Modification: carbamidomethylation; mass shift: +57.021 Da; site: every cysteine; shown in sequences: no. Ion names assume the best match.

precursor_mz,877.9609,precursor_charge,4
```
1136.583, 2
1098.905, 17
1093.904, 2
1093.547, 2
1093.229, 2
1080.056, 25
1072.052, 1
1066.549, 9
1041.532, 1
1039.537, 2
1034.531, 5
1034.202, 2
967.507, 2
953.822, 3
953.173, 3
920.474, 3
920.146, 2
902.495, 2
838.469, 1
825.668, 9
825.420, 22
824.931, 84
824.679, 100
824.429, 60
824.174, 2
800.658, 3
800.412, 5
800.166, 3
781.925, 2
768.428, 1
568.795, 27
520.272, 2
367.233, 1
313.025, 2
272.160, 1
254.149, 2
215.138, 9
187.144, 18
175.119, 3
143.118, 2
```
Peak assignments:
* 175.119 = y1 +R
* 902.495 = y15++
* 1080.056 = y18++ +PEE
* 920.146 = y24+++
* 953.173 = y25+++ +V
* 1034.202 = y27+++ +GW
* 1066.549 = y28+++ +P
* 800.166 = y28++++
* 1098.905 = y29+++ +P
* 824.429 = y29++++
* 1136.583 = y30+++ +L
* 215.138 = b2 +TL
* 187.144 = a2
* 800.412 = y28++++ 13C
* 800.658 = y28++++ 13C2
* 824.679 = y29++++ 13C
* 824.931 = y29++++ 13C2
* 920.474 = y24+++ 13C
* 1034.531 = y27+++ 13C
Assignment: TLPPGWVSLGRADPEEELSLTFALRQQNVER, 0.90
PTMs: none | Monoisotopic mass: 3507.8110 Da | Share of listed intensity explained: 80% | Bonds covered: 9 of 30 | Source protein: Tripeptidyl-peptidase 1 (TPP1, O14773) | Neutral mass: 3507.814 Da

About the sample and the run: Organism of origin: Homo sapiens. Proteins were proteolysed with trypsin. MS/MS fragmentation: HCD.